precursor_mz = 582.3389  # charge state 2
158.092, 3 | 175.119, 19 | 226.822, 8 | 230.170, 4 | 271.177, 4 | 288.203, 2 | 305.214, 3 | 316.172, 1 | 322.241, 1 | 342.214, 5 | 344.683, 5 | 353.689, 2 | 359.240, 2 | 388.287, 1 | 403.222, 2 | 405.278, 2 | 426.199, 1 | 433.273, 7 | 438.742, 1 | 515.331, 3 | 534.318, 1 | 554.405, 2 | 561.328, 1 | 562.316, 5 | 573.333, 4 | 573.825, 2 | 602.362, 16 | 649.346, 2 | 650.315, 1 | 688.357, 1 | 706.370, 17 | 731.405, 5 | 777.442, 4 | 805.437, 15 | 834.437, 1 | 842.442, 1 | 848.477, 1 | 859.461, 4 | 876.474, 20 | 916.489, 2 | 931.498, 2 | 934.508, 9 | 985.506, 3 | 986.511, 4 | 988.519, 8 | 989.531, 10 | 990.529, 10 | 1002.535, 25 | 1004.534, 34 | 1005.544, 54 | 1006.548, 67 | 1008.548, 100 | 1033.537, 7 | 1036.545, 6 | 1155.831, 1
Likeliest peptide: [TMTpro]-QESGVALR - 99%
Monoisotopic mass: 1162.6631 Da
Explained intensity: 28%
Observed mass: 1162.663 Da
Order not fixed by the main ion series: none
Peaks accounted for: 158.092 y1-NH3, 175.119 y1, 271.177 y2-NH3, 288.203 y2, 305.214 whole tag, 342.214 y3-NH3, 359.240 y3, 405.278 a1, 433.273 b1, 515.331 y5, 534.318 a2, 562.316 b2, 573.333 parent-H2O^2, 573.825 parent-NH3^2, 602.362 y6, 649.346 b3, 688.357 b4-H2O, 706.370 b4, 731.405 y7, 777.442 a5, 805.437 b5, 848.477 a6, 876.474 b6

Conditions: The enzyme used for digestion was trypsin. Spectra from Orbitrap Fusion Lumos.